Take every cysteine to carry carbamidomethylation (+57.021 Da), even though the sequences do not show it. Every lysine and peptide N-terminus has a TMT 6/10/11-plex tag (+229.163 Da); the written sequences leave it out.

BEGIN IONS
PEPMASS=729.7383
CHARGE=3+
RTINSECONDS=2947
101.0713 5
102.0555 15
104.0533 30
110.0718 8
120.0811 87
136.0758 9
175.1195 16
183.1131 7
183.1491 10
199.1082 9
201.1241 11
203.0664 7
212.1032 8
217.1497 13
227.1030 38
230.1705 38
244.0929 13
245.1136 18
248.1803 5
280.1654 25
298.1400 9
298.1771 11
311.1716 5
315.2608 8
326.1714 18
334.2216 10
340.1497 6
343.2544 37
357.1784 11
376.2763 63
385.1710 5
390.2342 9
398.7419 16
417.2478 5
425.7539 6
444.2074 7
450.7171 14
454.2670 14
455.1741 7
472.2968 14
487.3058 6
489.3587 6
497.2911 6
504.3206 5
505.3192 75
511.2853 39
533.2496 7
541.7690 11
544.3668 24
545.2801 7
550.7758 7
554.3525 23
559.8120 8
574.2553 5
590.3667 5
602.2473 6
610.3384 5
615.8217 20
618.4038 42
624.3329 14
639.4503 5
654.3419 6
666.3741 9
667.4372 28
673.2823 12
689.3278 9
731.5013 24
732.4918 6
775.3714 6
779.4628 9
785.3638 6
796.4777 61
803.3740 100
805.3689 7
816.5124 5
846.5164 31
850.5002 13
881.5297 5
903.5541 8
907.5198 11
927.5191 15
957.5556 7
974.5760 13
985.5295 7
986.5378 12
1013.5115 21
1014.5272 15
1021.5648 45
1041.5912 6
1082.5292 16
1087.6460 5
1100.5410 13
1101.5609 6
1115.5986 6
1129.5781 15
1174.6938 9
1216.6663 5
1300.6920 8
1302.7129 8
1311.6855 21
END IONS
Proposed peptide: AQ(deam)DGSNPLSLQDLIEK (very likely, 90%)
Mods: deamidation on Q2 | Calculated mass: 2186.1836 Da | Share of listed intensity explained: 34% | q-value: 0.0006 | Protein: Protein transport protein Sec31A (Sec31a, Q9Z2Q1) | Residues: 708-723 | Organism: Rattus norvegicus | Measured neutral mass: 2186.193 Da | Order not shown by the fragments: A1-D3, G4-S5, P7-L8, D12-L13
Explained peaks:
376.2763 → y1 +K
505.3192 → y2 +E
618.4038 → y3 +I
846.5164 → y5 +DL
974.5760 → y6 +Q
1087.6460 → y7 +L
1174.6938 → y8 +S
545.2801 → b3 +AQ(deam)D
689.3278 → b5 +GS
803.3740 → b6 +N
1013.5115 → b8 +PL
1100.5410 → b9 +S
487.3058 → y2-H2O
957.5556 → y6-NH3
785.3638 → b6-H2O
1082.5292 → b9-H2O
280.1654 → int PLS-H2O
298.1771 → int PLS
357.1784 → int LQD
444.2074 → int SLQD
101.0713 → immonium Q
102.0555 → immonium E
230.1705 → whole tag

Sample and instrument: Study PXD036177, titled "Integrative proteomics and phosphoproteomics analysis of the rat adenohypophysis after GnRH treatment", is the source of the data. The sample was obtained from Rattus norvegicus. Sample conditions: material: adenohypophysis; multiplexed conditions: negative control and GnRH (gonadorelin) treated. Digest: trypsin. The measurements used Q Exactive HF as the mass spectrometer and HCD for fragmentation.